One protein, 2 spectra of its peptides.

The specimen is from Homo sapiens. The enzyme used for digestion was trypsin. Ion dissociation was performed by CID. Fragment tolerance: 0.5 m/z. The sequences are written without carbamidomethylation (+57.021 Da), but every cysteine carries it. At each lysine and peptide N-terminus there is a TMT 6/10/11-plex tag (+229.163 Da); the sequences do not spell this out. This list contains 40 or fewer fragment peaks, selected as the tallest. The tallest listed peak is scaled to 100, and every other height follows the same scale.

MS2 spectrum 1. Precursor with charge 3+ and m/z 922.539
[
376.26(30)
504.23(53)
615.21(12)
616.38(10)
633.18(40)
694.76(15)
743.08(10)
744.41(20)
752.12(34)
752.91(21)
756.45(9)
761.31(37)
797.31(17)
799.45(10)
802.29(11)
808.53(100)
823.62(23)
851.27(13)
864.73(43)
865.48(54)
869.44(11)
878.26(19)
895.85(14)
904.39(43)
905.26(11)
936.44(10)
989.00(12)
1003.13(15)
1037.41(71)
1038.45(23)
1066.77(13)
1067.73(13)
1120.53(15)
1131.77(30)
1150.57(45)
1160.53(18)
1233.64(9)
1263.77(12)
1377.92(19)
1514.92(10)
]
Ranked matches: {"VLFYAITTLHNLLLYQEGAK": "99%"}
Marked peaks: [(376.26, "y1"), (504.23, "y3"), (615.21, "y4-H2O"), (633.18, "y4"), (694.76, "b10(2+)"), (743.08, "b11-H2O(2+)"), (744.41, "y5-NH3"), (752.12, "b11(2+)"), (761.31, "y5"), (799.45, "b12-H2O(2+)"), (808.53, "b12(2+)"), (823.62, "b5"), (864.73, "y13(2+) or b13(2+)"), (936.44, "b6"), (1003.13, "b15(2+)"), (1037.41, "y7"), (1038.45, "y7 iso1"), (1120.53, "b8-H2O"), (1131.77, "b17(2+)"), (1150.57, "y8"), (1160.53, "b18(2+)"), (1233.64, "b9-H2O"), (1263.77, "y9"), (1377.92, "y10"), (1514.92, "y11")]

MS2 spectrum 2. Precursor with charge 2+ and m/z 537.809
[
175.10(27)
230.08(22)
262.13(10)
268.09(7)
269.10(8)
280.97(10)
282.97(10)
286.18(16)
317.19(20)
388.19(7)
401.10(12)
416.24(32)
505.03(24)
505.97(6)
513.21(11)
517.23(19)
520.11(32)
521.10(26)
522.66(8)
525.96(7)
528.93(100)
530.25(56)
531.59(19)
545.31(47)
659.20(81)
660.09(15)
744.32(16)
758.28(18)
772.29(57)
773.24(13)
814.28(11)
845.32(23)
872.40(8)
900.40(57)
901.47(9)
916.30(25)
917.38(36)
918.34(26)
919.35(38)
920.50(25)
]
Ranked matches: {"SVENIQR": "99%"}
Marked peaks: [(175.10, "y1"), (286.18, "y2-NH3"), (317.19, "b1"), (388.19, "a2"), (416.24, "y3 or b2"), (513.21, "y4-NH3"), (517.23, "a3"), (528.93, "prec-H2O(2+)"), (530.25, "y4"), (545.31, "b3"), (659.20, "y5"), (660.09, "y5 iso1"), (758.28, "y6"), (772.29, "b5"), (773.24, "b5 iso1"), (872.40, "a6"), (900.40, "b6"), (901.47, "b6 iso1")]

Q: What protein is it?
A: Junction plakoglobin (JUP, P14923).

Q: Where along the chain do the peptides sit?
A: VLFYAITTLHNLLLYQEGAK (242-261), SVENIQR (596-602).

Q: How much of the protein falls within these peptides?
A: The protein has 745 residues and they cover 27 of them (4%).